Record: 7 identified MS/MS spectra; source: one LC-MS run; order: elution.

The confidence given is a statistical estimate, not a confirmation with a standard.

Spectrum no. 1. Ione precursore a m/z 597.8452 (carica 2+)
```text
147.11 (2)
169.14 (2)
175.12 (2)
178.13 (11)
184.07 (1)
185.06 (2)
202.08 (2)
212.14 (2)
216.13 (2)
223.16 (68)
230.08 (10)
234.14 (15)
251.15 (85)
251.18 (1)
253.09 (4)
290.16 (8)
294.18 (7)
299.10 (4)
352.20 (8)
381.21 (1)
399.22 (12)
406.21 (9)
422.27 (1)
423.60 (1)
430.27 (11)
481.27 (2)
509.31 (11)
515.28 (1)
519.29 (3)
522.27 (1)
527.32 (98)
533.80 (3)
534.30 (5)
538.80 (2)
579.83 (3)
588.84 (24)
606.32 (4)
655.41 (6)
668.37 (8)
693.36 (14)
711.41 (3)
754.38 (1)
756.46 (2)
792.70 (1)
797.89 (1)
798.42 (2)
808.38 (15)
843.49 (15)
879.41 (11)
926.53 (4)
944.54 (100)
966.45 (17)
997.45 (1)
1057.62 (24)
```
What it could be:
#1 HLTSTKPPVSK: 0.99
Theoretical neutral mass: 1193.6768 Da
Interpreted peaks: y1 at 147.11, y2-H2O at 216.13, a2 at 223.16, y2 at 234.14, b2 at 251.15, internal PPV at 294.18, b3 at 352.20, internal PPVS at 381.21, internal KPPV at 422.27, y4 at 430.27, b9++ at 481.27, y5-H2O at 509.31, b5-H2O at 522.27, y5 at 527.32, parent-H2O++ at 588.84, y6 at 655.41, b6 at 668.37, y7 at 756.46, y8 at 843.49, y9-H2O at 926.53, y9 at 944.54, y10 at 1057.62

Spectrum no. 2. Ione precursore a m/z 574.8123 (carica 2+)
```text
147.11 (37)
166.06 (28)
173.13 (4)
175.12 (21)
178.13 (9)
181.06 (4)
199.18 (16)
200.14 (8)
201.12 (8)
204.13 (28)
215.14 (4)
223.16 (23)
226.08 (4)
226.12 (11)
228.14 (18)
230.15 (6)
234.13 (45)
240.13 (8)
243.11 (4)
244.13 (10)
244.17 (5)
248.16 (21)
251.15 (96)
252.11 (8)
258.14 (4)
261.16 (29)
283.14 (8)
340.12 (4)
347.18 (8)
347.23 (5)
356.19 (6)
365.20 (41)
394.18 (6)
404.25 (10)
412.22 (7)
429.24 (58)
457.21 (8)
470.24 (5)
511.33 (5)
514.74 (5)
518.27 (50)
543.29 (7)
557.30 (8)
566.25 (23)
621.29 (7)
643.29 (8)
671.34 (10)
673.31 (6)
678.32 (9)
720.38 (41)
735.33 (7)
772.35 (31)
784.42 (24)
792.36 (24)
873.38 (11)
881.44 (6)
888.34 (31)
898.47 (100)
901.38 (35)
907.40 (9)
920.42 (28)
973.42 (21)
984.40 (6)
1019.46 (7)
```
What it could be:
#1 LHNLQNPANK: 0.99
Theoretical neutral mass: 1147.6098 Da
Interpreted peaks: y1 at 147.11, internal NL-CO at 200.14, a2 at 223.16, internal NL at 228.14, internal QN at 243.11, y2-NH3 at 244.13, b2 at 251.15, internal HN at 252.11, y2 at 261.16, internal NPA at 283.14, b3-H2O at 347.18, internal NLQ at 356.19, b3 at 365.20, y4-NH3 at 412.22, y4 at 429.24, y9++ at 518.27, y5 at 543.29, y6 at 671.34, b6 at 720.38, y7 at 784.42, y8-NH3 at 881.44, y8 at 898.47

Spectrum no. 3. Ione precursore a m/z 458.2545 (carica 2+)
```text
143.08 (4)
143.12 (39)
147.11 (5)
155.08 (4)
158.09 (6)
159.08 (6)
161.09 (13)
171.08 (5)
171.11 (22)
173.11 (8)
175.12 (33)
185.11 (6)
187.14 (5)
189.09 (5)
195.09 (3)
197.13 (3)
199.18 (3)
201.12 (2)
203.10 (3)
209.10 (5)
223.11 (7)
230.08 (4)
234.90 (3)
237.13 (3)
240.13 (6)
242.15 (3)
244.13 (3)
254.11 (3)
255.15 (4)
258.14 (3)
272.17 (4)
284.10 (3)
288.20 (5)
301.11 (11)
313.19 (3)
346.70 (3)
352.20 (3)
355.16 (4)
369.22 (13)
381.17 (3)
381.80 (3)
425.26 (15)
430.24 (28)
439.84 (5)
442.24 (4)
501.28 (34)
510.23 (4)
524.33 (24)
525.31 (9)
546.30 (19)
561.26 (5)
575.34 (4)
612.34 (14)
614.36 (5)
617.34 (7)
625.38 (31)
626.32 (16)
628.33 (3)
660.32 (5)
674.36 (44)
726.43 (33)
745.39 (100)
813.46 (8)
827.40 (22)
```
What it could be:
#1 AVAGASGNLR: 0.99
Theoretical neutral mass: 914.4934 Da
Interpreted peaks: a2 at 143.12, y1-NH3 at 158.09, b2 at 171.11, y1 at 175.12, b3 at 242.15, y2 at 288.20, b5-H2O at 352.20, y4-NH3 at 442.24, y5 at 546.30, y6 at 617.34, y7 at 674.36, y8 at 745.39
Probable second peptide in the scan: AGGDIAPTGR (2+, m/z 457.74): b4 at 301.11, y4 at 430.24, y5 at 501.28, y6 at 614.36

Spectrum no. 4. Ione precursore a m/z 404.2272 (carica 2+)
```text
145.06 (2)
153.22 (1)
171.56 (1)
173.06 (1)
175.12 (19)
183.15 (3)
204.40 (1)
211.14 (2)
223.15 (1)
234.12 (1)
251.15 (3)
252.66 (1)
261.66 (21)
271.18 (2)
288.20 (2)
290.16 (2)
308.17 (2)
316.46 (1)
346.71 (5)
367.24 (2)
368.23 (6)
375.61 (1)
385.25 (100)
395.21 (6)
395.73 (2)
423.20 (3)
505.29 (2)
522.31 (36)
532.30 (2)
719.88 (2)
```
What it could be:
#1 DGLHPLR: 0.99
Theoretical neutral mass: 806.4399 Da
Interpreted peaks: a2 at 145.06, b2 at 173.06, y1 at 175.12, internal PL-CO at 183.15, internal PL at 211.14, internal LH-CO at 223.15, internal LH at 251.15, y4++ at 261.66, y2-NH3 at 271.18, y2 at 288.20, internal GLH at 308.17, y6++ at 346.71, y3-H2O at 367.24, y3-NH3 at 368.23, y3 at 385.25, a4 at 395.21, b4 at 423.20, y4-NH3 at 505.29, y4 at 522.31

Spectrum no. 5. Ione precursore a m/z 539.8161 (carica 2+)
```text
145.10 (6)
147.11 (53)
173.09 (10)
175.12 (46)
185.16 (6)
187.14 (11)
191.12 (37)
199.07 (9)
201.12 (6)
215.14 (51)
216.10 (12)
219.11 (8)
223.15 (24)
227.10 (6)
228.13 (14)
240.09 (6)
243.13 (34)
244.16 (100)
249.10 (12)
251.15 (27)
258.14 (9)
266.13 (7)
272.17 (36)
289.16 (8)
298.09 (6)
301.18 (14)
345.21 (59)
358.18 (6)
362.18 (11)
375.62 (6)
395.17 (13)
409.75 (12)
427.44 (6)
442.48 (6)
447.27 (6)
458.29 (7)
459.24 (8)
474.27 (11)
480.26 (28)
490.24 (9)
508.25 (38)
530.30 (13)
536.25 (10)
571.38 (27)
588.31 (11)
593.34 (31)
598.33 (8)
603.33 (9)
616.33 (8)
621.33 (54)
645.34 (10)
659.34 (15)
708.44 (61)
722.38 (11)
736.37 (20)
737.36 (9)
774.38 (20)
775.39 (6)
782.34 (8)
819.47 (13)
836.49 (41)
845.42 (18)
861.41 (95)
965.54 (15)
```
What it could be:
#1 IEQHLITPK: 0.99
Theoretical neutral mass: 1077.6182 Da
Interpreted peaks: y1 at 147.11, a2 at 215.14, internal HL-CO at 223.15, b2 at 243.13, y2 at 244.16, internal HL at 251.15, internal QH at 266.13, y3 at 345.21, internal EQH at 395.17, y7-H2O++ at 409.75, y4 at 458.29, y8-H2O++ at 474.27, a4 at 480.26, b4-H2O at 490.24, b4 at 508.25, y5 at 571.38, a5 at 593.34, b5-H2O at 603.33, b5 at 621.33, y6 at 708.44, y7-NH3 at 819.47, y7 at 836.49, y8 at 965.54

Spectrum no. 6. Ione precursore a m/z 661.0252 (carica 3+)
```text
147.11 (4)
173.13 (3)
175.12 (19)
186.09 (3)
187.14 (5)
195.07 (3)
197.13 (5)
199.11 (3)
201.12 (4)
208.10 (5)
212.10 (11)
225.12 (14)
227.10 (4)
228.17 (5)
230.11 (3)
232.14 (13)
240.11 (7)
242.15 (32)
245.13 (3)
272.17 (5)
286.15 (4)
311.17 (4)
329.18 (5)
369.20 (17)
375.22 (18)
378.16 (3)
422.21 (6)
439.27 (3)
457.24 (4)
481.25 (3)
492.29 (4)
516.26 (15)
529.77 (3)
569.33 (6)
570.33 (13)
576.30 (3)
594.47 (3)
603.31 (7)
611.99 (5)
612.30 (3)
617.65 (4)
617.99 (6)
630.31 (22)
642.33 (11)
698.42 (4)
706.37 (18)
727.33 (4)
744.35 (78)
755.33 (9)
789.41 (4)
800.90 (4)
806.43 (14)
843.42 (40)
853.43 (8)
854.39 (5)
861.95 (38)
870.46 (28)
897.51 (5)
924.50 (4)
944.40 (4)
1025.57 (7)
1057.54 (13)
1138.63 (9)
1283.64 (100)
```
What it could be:
#1 LQQTVKPETLVNNFHGR: 0.99
Theoretical neutral mass: 1980.0541 Da
Interpreted peaks: internal TV-CO at 173.13, y1 at 175.12, internal PE-CO at 199.11, internal TV at 201.12, internal QT-H2O at 212.10, b2-NH3 at 225.12, internal PE at 227.10, internal VK at 228.17, internal QT at 230.11, y2 at 232.14, b2 at 242.15, internal QTV-H2O at 311.17, internal QTV at 329.18, y3 at 369.20, y7++ at 422.21, y4 at 516.26, b5 at 570.33, y5 at 630.31, y11++ at 642.33, b6 at 698.42, y12++ at 706.37, y6-NH3 at 727.33, y6 at 744.35, y14++ at 806.43, y7 at 843.42, y15-NH3++ at 861.95, y15++ at 870.46, b8 at 924.50, b9 at 1025.57, y9 at 1057.54, b10 at 1138.63, y11 at 1283.64

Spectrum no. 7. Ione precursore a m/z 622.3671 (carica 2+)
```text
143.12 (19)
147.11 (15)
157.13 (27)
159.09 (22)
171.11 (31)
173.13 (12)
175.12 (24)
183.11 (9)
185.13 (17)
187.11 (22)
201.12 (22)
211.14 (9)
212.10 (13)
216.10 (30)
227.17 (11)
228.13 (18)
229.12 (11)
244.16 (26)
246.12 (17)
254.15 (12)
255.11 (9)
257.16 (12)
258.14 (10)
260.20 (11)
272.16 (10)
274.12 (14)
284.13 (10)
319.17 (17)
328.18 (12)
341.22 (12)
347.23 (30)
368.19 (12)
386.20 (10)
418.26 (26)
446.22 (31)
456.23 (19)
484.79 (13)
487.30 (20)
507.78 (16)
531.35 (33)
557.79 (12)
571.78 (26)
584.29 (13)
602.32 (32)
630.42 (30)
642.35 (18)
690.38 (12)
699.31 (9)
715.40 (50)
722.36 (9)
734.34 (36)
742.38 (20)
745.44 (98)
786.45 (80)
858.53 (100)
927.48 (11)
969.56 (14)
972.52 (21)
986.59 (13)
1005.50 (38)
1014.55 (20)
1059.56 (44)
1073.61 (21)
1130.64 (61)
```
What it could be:
#1 LGSQLDVLASIK: 0.99
Theoretical neutral mass: 1242.7184 Da
Interpreted peaks: a2 at 143.12, y1 at 147.11, b2 at 171.11, internal LAS-H2O at 254.15, b3 at 258.14, y2 at 260.20, internal LAS at 272.16, internal LDV at 328.18, y3 at 347.23, b4-H2O at 368.19, b4 at 386.20, y4 at 418.26, y9-H2O++ at 484.79, y5 at 531.35, y6 at 630.42, y7 at 745.44, y8 at 858.53, y9-NH3 at 969.56, y9 at 986.59, y10 at 1073.61, y11 at 1130.64

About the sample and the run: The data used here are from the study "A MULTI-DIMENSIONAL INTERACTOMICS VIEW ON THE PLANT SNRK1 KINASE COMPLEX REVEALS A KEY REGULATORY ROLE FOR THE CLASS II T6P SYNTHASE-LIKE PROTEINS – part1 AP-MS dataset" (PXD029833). Biological source: Arabidopsis thaliana. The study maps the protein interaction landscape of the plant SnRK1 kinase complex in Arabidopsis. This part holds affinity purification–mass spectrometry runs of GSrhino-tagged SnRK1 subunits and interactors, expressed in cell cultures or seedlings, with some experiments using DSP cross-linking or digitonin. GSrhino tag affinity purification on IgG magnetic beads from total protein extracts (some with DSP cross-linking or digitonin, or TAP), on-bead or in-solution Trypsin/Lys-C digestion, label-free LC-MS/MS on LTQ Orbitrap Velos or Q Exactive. The enzyme used for digestion was trypsin.